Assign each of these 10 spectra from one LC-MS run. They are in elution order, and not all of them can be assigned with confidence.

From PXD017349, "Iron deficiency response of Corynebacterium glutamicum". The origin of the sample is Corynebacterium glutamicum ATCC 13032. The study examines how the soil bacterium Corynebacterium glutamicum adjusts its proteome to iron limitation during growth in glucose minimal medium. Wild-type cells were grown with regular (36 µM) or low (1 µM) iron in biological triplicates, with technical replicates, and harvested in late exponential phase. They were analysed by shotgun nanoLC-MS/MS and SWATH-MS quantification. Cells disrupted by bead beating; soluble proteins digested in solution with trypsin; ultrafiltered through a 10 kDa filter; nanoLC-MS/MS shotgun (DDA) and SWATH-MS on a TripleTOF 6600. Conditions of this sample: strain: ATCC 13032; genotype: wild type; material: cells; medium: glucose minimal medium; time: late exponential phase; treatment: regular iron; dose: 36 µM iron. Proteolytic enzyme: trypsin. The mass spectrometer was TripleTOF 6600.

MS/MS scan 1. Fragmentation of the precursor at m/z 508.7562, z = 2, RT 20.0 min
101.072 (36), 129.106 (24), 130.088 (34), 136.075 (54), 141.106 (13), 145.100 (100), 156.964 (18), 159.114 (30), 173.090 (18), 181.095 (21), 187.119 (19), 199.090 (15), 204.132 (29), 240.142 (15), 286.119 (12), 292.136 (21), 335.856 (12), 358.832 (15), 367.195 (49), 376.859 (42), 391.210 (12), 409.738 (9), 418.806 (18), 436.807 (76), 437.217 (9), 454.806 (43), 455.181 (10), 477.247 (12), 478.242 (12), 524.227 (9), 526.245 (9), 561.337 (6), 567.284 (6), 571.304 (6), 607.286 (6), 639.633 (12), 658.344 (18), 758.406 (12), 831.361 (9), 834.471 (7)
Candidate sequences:
* TASVYQYGK: good
Explained peaks: 101.07 [imm. Q] | 130.09 [y1-NH3] | 136.08 [imm. Y] | 145.10 [a2] | 173.09 [b2] | 204.13 [y2] | 367.20 [y3] | 477.25 [y4-H2O]

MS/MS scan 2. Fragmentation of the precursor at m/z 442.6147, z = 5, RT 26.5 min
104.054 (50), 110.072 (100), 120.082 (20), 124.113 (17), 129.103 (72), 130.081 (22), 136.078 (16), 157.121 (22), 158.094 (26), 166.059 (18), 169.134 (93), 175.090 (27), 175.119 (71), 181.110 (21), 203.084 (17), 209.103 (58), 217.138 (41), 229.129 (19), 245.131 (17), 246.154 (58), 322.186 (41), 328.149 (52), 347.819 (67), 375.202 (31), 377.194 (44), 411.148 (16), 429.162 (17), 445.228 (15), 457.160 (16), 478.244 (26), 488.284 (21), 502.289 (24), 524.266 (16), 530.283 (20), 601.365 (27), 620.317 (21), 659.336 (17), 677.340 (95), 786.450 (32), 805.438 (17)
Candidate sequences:
* LMAIHAHPDDESSKGAATMAR: good
Explained peaks: 104.05 [imm. M] | 110.07 [imm. H] | 158.09 [y1-NH3] | 175.09 [internal MA-CO] | 175.12 [y1] | 181.11 [internal HA-CO] | 203.08 [internal MA] | 209.10 [internal HA] | 217.14 [a2] | 229.13 [y2-NH3] | 245.13 [b2] | 246.15 [y2] | 322.19 [internal AIH] | 377.19 [y3] | 478.24 [y4] | 620.32 [y6] | 659.34 [y7-H2O] | 677.34 [y7] | 805.44 [y8]

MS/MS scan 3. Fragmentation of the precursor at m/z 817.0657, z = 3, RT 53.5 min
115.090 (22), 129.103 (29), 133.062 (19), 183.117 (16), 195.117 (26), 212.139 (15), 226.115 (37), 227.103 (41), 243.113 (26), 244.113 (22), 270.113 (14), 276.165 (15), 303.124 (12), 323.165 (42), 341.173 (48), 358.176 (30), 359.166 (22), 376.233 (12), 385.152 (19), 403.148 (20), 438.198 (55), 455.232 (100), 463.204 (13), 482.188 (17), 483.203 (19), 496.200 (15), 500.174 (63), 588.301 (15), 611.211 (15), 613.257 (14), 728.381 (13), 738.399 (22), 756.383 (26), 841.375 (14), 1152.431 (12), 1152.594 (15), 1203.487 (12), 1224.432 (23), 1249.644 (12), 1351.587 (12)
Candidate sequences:
* AKKDSPEPGDDDIIDGEVIPPQN: tentative
Explained peaks: 133.06 [y1] | 358.18 [y3] | 438.20 [y4-NH3] | 455.23 [y4] | 496.20 [internal PEPGD] | 756.38 [b7] | 1351.59 [b13-NH3]

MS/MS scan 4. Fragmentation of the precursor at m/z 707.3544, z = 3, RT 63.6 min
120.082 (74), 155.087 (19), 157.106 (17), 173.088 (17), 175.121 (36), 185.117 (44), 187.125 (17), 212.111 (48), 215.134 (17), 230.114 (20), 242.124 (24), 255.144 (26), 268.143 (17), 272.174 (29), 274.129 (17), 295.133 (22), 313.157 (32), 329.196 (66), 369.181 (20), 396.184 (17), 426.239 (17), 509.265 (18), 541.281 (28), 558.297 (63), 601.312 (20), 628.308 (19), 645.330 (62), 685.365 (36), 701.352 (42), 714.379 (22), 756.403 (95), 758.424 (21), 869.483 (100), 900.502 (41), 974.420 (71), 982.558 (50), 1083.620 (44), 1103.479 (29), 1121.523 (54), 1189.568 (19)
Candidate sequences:
* KGMNAAGATDGFVAALSPGSAAR: good
Explained peaks: 120.08 [imm. F] | 175.12 [y1] | 541.28 [y6-NH3] | 558.30 [y6] | 628.31 [y7-NH3] | 645.33 [y7] | 701.35 [b8] | 758.42 [y8] | 900.50 [y10] | 974.42 [b11] | 982.56 [y11-NH3] | 1103.48 [b12-H2O] | 1121.52 [b12]

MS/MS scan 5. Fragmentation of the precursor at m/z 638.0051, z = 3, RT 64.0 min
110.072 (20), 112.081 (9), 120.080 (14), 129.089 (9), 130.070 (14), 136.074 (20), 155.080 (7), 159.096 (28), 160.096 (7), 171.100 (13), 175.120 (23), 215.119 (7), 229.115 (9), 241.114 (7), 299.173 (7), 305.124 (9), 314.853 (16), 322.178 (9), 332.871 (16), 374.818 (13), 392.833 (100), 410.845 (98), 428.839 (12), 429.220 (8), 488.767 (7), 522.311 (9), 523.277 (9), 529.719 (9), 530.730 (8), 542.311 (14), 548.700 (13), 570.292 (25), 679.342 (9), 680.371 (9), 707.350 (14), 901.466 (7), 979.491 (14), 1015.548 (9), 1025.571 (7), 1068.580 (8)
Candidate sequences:
* RGVEQHLIDEVQAVYR: good
Explained peaks: 110.07 [imm. H] | 136.07 [imm. Y] | 175.12 [y1] | 570.29 [b5] | 707.35 [b6] | 979.49 [y8]

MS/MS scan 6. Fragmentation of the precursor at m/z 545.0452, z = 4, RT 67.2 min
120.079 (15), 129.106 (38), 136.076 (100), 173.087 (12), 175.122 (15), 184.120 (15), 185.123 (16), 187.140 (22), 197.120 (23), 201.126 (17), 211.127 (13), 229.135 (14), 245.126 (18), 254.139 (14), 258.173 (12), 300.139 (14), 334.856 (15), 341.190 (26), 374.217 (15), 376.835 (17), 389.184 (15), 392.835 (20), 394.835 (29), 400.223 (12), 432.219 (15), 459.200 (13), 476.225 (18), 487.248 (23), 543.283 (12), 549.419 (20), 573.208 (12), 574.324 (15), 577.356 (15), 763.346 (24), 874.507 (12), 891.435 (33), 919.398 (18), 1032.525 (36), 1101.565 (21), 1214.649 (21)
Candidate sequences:
* LGVDTDRGFAPLYVVSPDKK: tentative
Explained peaks: 120.08 [imm. F] | 136.08 [imm. Y] | 476.23 [internal DRGF] | 574.32 [y5] | 1032.53 [b10]

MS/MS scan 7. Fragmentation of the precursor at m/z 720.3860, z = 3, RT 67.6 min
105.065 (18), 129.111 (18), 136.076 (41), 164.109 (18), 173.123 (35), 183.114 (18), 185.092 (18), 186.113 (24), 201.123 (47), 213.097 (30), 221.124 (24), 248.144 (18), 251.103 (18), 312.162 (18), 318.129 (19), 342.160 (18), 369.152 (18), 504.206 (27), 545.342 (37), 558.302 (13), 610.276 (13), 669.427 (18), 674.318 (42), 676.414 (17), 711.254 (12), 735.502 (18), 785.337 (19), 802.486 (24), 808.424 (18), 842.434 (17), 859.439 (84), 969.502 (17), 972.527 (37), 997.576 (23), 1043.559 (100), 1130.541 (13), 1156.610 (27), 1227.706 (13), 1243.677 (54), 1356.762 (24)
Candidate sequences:
* VTVPDYQLSLAIGKEGQNAR: good
Explained peaks: 136.08 [imm. Y] | 183.11 [b2-H2O] | 201.12 [b2] | 504.21 [internal PDYQ] | 674.32 [y6] | 859.44 [y8] | 972.53 [y9] | 1043.56 [y10] | 1243.68 [y12] | 1356.76 [y13]

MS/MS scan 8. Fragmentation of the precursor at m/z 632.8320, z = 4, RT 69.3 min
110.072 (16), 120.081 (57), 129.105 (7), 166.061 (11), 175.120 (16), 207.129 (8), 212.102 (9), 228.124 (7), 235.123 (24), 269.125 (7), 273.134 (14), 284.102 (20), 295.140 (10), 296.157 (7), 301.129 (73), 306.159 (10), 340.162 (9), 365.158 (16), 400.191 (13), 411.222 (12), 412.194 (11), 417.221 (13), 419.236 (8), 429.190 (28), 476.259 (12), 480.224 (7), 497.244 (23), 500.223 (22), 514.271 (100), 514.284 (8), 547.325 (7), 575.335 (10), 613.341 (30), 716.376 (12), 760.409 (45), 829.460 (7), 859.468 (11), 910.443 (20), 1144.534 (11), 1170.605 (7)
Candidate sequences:
* YHQAPVVDPHAIGVANVFVPNGAR: good
Explained peaks: 110.07 [imm. H] | 120.08 [imm. F] | 175.12 [y1] | 212.10 [internal PN] | 269.13 [internal PNG] | 273.13 [a2] | 301.13 [b2] | 340.16 [b6-NH3++] | 400.19 [y4-NH3] | 411.22 [internal PVVD] | 417.22 [y4] | 429.19 [b3] | 476.26 [internal PHAIG] | 497.24 [y5-NH3] | 500.22 [b4] | 514.27 [y5] | 613.34 [y6] | 760.41 [y7] | 859.47 [y8] | 910.44 [b8] | 1144.53 [b10]

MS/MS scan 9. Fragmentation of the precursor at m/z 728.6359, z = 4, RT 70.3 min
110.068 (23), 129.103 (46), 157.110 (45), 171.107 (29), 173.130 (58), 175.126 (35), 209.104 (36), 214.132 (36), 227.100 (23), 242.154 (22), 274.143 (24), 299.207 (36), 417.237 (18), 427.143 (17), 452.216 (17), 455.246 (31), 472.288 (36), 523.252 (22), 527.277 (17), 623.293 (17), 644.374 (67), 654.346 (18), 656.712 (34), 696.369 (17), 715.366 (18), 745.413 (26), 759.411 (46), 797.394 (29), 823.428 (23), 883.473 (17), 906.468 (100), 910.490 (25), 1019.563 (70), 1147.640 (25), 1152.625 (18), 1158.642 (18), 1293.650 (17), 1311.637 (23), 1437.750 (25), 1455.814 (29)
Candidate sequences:
* IGGVLPDRELADSTPENKLFDATPTVR: tentative
Explained peaks: 157.11 [y1-H2O] | 472.29 [y4] | 644.37 [y6] | 759.41 [y7] | 906.47 [y8] | 1019.56 [y9] | 1147.64 [y10]

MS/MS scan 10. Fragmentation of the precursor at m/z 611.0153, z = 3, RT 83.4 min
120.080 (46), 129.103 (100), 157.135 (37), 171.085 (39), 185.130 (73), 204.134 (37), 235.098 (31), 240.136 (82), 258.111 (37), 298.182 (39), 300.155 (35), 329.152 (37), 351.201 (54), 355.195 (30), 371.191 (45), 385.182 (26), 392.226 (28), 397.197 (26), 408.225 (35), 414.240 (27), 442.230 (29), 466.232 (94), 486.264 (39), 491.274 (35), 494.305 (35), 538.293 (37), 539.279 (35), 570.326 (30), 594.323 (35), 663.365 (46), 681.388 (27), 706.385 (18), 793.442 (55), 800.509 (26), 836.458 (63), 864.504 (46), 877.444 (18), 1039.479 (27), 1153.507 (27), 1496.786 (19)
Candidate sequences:
* QKALDAALALIEKDFGK: good
Explained peaks: 120.08 [b2-H2O++] | 129.10 [y1-H2O] | 204.13 [y2] | 240.14 [b2-NH3] | 300.16 [internal ALD] | 351.20 [y3] | 371.19 [internal ALDA] | 466.23 [y4] | 538.29 [b5-H2O] | 539.28 [b5-NH3] | 594.32 [y5] | 793.44 [b8-H2O] | 836.46 [y7] | 864.50 [b9-H2O]